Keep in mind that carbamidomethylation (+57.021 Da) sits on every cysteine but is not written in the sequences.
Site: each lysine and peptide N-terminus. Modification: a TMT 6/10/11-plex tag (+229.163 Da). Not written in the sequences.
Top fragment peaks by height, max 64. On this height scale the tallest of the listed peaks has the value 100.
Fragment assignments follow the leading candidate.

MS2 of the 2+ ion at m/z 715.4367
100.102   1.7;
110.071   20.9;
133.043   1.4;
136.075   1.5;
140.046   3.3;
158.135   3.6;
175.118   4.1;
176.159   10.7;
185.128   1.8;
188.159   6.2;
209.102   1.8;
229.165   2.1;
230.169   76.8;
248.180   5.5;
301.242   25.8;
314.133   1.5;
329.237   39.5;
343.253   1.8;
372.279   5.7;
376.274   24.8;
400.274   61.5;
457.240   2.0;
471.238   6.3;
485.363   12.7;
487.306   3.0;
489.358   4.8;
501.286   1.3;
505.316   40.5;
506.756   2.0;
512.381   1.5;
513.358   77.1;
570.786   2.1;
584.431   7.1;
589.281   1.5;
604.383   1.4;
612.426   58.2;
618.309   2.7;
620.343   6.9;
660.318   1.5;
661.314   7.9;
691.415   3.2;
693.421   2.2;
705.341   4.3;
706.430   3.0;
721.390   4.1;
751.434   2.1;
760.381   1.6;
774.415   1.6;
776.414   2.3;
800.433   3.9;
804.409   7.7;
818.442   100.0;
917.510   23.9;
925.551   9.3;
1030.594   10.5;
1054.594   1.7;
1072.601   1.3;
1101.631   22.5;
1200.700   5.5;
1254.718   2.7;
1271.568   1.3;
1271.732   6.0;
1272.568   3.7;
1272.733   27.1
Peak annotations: 376.274: y1; 505.316: y2; 620.343: y3; 721.390: y4; 818.442: y5; 917.510: y6; 1030.594: y7; 1101.631: y8; 329.237: b1; 400.274: b2; 513.358: b3; 612.426: b4; 925.551: b7; 1054.594: b8; 487.306: y2-H2O; 800.433: y5-H2O; 301.242: a1; 372.279: a2; 485.363: a3; 584.431: a4; 706.430: p-H2O^2; 185.128: AI internal; 314.133: PTD internal; 230.169: intact tag
Match: VAIVPTDEK
Confidence: high
Error: -0.4 ppm | Bond coverage: 8 of 8 | From protein: Rho GDP-dissociation inhibitor 3 (NEMVEDRAFT_v1g170702, A7SHH6) | Taxon: Nematostella vectensis | Neutral mass: 1428.859 Da | Order not shown by the fragments: none

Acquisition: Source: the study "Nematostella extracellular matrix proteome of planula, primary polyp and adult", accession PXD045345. Source organism: Nematostella vectensis. The sample: material: decellularized mesoglea (extracellular matrix). For digestion, trypsin was used. These spectra were measured on Q Exactive.